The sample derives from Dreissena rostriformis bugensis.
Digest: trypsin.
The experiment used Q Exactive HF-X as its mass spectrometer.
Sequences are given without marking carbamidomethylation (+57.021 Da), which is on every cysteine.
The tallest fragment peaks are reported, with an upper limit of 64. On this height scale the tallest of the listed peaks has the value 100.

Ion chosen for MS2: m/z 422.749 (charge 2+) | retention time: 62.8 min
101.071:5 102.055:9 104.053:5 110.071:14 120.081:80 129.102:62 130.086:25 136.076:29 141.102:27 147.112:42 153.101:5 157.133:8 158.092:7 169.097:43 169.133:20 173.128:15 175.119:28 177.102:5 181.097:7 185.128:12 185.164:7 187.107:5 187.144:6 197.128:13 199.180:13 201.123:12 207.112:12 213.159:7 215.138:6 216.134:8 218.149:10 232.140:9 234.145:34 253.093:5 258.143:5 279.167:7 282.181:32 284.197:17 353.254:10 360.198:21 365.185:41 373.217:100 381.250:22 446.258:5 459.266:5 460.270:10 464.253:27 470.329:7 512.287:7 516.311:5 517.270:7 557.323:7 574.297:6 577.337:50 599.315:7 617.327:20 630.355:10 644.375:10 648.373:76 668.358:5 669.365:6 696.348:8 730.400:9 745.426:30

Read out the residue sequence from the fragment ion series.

The uncharged mass of the precursor at m/z 422.749 (2+) is 843.483 Da.

y series (read from the C-terminus; start 19.018, water plus a proton):
y1 147.112: +128.094 = K
y2 234.145: +87.033 = S
y3 365.185: +131.040 = M
y4 464.253: +99.068 = V
y5 577.337: +113.084 = L/I
y6 648.373: +71.036 = A
y7 745.426: +97.053 = P
From the last y ion to the intact peptide (MH+): 99.06 = V

b ladder from the N-terminus, baseline proton = 1.007:
b2 197.128: +196.121 = possibly P + V (order not shown)
b4 381.250: +184.122 = possibly A + L/I (order not shown)

Spectrum assigned to VPALVMSK (calc. 843.489 Da). Telling L from I takes more than these masses.

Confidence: 99%
Annotation: imm M = 104.05, y1-H2O+ = 129.10, y1-NH3+ = 130.09, int PA-CO = 141.10, y1+ = 147.11, int AL-CO = 157.13, int PA = 169.10, a2+ = 169.13, int AL = 185.13, int LV-CO = 185.16, b2+ = 197.13, int LV = 213.16, y2-H2O+ = 216.13, y2+ = 234.15, int PAL = 282.18, int ALV = 284.20, a4+ = 353.25, y3+ = 365.19, y7++ = 373.22, b4+ = 381.25, y4+ = 464.25, int PALVM = 512.29, y5+ = 577.34, y6+ = 648.37, y7+ = 745.43